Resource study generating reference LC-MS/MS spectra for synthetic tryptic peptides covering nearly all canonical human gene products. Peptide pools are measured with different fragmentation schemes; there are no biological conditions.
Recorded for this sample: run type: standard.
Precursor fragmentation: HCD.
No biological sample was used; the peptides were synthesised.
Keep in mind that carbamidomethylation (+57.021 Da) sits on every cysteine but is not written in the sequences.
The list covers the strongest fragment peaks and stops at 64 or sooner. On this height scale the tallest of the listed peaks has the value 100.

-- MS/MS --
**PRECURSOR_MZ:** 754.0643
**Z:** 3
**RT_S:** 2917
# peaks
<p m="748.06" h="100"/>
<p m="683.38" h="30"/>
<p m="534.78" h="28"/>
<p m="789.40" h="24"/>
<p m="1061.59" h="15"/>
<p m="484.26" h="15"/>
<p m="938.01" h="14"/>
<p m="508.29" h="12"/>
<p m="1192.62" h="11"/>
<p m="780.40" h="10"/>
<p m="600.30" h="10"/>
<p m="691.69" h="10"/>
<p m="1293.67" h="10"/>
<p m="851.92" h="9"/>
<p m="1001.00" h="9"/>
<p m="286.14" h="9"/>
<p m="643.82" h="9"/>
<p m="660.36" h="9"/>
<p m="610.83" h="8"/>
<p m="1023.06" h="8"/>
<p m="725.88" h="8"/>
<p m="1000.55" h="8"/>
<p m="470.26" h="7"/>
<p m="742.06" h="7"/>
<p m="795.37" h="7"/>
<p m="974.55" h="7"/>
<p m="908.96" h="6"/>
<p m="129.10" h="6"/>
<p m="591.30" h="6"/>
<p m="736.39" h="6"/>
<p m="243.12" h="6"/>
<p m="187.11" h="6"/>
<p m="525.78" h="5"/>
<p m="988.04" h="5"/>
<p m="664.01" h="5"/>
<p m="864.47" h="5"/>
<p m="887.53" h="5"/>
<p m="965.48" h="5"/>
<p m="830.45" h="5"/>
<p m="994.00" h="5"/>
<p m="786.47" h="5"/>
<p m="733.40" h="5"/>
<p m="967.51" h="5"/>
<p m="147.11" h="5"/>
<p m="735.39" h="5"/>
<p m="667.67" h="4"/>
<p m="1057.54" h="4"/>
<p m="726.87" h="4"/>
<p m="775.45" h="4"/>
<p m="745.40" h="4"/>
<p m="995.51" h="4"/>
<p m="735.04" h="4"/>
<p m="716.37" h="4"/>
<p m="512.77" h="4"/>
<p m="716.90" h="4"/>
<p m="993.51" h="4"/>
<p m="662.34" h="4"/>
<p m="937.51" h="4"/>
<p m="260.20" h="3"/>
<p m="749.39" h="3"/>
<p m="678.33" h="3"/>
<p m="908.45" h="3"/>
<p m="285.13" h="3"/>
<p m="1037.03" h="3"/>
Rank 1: GAAVRLDFHTMSSTDLLNALK
How sure: very high
Modified residues: none; Elemental formula: C98H162N28O31S; Stretches of unproven order: G1-D7, S13-T14
Annotation:
147.11 → y1
260.20 → y2
786.47 → y7
974.55 → y9
1061.59 → y10
1192.62 → y11
1293.67 → y12
789.40 → y14(2+)
683.38 → b7
830.45 → b8
967.51 → b9
484.26 → b9(2+)
534.78 → b10(2+)
600.30 → b11(2+)
643.82 → b12(2+)
795.37 → b15(2+)
851.92 → b16(2+)
908.45 → b17(2+)
965.48 → b18(2+)
1001.00 → b19(2+)
1057.54 → b20(2+)
129.10 → y1-H2O
780.40 → y14-H2O(2+)
525.78 → b10-H2O(2+)
591.30 → b11-H2O(2+)
678.33 → b13-H2O(2+)
748.06 → precursor-H2O(3+)
285.13 → FH internal